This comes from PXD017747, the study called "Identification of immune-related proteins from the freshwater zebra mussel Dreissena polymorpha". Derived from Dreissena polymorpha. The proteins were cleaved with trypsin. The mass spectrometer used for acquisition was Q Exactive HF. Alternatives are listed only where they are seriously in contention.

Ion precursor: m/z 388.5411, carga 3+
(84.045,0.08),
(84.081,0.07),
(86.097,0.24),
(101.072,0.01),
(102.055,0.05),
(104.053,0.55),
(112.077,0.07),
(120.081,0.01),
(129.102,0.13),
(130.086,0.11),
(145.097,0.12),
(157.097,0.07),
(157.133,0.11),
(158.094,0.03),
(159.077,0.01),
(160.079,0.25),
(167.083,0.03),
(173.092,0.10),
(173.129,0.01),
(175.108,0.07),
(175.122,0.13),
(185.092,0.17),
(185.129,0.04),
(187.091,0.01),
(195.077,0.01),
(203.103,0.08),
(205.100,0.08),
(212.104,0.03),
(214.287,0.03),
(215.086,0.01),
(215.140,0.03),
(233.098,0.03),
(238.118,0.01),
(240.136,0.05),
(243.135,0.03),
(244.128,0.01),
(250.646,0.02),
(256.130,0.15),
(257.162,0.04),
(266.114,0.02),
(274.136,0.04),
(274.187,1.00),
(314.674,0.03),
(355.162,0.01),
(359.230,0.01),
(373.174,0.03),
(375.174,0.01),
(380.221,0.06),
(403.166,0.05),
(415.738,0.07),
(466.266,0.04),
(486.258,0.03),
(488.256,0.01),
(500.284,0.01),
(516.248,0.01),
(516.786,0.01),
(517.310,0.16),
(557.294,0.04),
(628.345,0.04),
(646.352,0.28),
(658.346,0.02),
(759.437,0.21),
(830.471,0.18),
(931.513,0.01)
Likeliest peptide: MTTAIEKDVR
Match confidence: 99%
Not ruled out: none found
Chemical formula: C48H86N14O17S | Calculated mass: 1162.6016 Da | Bond coverage: 8 of 9 | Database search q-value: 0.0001 | Taxon: Dreissena polymorpha | Neutral mass: 1162.601 Da | Residues the ladder does not order: K7-D8
Annotation: imm(E-H2O) (84.045), imm(K-NH3) (84.081), imm(L/I) (86.097), imm(E) (102.055), imm(M) (104.053), internal TA-CO (145.097), internal AI-CO (157.133), y(1)-NH3+ (158.094), internal TA (173.092), internal TT-CO (175.108), y(1)+ (175.122), internal TT-H2O (185.092), internal AI (185.129), internal TT (203.103), a(2)+ (205.100), b(2)-H2O+ (215.086), internal IE-CO (215.140), b(2)+ (233.098), internal IE (243.135), internal KD (244.128), y(4)-NH3++ (250.646), y(2)-NH3+ (257.162), y(2)+ (274.187), y(5)-H2O++ (314.674), internal EKD-H2O (355.162), internal EKD (373.174), y(6)++ (380.221), y(7)++ (415.738), y(8)++ (466.266), internal IEKD (486.258), y(4)-NH3+ (500.284), y(9)++ (516.786), y(4)+ (517.310), y(5)-H2O+ (628.345), y(5)+ (646.352), y(6)+ (759.437), y(7)+ (830.471), y(8)+ (931.513)